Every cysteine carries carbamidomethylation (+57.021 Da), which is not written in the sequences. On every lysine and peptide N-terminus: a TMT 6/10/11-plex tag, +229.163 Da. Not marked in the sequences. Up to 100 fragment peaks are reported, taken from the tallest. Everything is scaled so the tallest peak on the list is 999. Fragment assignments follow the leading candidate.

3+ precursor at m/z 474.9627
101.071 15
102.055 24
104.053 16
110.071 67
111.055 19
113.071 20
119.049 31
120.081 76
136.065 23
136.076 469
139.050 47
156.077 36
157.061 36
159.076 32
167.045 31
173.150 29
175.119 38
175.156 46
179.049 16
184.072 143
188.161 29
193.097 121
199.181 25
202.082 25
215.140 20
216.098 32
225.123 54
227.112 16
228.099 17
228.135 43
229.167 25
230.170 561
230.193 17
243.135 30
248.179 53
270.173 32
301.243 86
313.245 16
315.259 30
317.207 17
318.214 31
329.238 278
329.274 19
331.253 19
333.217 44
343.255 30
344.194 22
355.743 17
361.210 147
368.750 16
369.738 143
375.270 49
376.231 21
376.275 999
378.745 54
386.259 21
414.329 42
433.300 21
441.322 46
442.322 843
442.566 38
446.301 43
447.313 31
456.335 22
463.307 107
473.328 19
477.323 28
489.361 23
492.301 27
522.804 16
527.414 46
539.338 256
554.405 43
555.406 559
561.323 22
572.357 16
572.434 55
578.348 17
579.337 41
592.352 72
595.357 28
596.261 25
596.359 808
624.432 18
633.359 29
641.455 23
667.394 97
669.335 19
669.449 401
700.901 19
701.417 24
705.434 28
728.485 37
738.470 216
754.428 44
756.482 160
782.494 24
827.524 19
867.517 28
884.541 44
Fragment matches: {"y1": 376.275, "y2": 539.338, "y2++": 270.173, "y3": 596.359, "y4": 667.394, "y5": 754.428, "b1": 329.238, "b2": 442.322, "b3": 555.406, "b4": 669.449, "b5": 756.482, "b6": 827.524, "b7": 884.541, "y3-H2O": 578.348, "y3-NH3": 579.337, "b5-H2O": 738.470, "b7-NH3": 867.517, "a1": 301.243, "a2": 414.329, "a3": 527.414, "a4": 641.455, "a5": 728.485, "int(SA)": 159.076, "int(NS-H2O)": 184.072, "int(NS)": 202.082, "int(SAG)": 216.098, "int(IN)": 228.135, "imm Y": 136.076, "cleaved tag": 230.170}
Possible identities:
* VLINSAGYK (near certain, 99%)
Monoisotopic mass: 1421.8648 Da; Bonds covered: 8 of 8; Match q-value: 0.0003; Species: Gallus gallus; Measured neutral mass: 1421.866 Da; Order not shown by the fragments: none

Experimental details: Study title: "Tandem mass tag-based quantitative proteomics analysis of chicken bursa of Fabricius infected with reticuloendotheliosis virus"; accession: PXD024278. Sample organism: Gallus gallus. Conditions of this sample: strain: specific-pathogen-free chicken; material: bursa of Fabricius; fraction: 5. Proteins were subjected to digestion with trypsin. Recorded with HCD fragmentation (instrument: Q Exactive Plus).